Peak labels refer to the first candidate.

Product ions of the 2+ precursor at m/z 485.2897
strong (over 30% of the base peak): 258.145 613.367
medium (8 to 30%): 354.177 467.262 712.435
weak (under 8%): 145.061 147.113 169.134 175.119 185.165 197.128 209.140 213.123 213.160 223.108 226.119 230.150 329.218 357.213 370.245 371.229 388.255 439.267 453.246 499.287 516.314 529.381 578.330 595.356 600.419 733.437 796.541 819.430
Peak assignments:
y1 +K 147.11
y3 +QI 388.26
y4 +Q 516.31
y5 +P 613.37
y6 +V 712.44
b2 +SG 145.06
b3 +L 258.15
b4 +V 357.21
y3-H2O 370.25
y3-NH3 371.23
y4-NH3 499.29
a3 230.15
a4 329.22
VP-CO internal 169.13
LV-CO internal 185.17
VP internal 197.13
LV internal 213.16
PQ internal 226.12
PQQ internal 354.18
VPQQ internal 453.25
PQQI internal 467.26
Matches:
  SGLVPQQIK | near certain
Chemical formula: C43H76N12O13
Calculated mass: 968.5655 Da
Explained intensity: 88%
Protein's organism: Mus musculus
Measured neutral mass: 968.565 Da
Residues the ladder does not order: S1-G2, Q7-I8

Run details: Material from Mus musculus was analysed. Sample conditions: material: RNA pull-down eluate from differentiated neuronal cell lysate; extract: desthiobiotinylated RNA affinity purification. The protease used was trypsin. These spectra were measured on Q Exactive HF. Multiply charged fragments may be listed at their singly charged m/z, since the data were charge-deconvoluted.